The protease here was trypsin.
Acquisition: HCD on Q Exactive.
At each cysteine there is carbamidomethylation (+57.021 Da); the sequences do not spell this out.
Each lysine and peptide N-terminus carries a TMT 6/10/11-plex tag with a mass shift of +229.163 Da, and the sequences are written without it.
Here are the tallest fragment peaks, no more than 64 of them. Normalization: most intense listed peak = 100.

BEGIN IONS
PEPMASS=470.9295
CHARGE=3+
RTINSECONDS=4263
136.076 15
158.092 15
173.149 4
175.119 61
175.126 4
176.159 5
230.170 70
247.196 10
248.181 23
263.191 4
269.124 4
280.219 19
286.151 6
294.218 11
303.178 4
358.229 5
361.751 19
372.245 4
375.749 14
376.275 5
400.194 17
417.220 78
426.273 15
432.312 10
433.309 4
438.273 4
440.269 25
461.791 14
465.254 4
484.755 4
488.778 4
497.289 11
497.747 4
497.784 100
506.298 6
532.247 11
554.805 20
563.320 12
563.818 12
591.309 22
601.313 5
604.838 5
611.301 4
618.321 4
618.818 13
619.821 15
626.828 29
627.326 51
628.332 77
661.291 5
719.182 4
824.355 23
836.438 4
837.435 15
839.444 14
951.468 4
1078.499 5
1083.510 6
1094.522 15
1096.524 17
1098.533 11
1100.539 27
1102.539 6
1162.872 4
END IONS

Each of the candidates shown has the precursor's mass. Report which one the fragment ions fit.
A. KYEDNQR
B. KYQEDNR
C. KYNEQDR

Answer: A
How many b and y ions match? 11 for A, 5 for B and 6 for C.

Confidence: 0.99
Fragment assignments: 136.076 immonium Y | 158.092 y1-NH3 | 175.119 y1 | 230.170 cleaved tag | 286.151 y2-NH3 | 294.218 b1 2+ | 303.178 y2 | 375.749 b2 2+ | 400.194 y3-NH3 | 417.220 y3 | 440.269 b3 2+ | 465.254 parent-NH3 3+ | 488.778 b4-H2O 2+ | 497.784 b4 2+ | 532.247 y4 | 554.805 b5 2+ | 661.291 y5 | 824.355 y6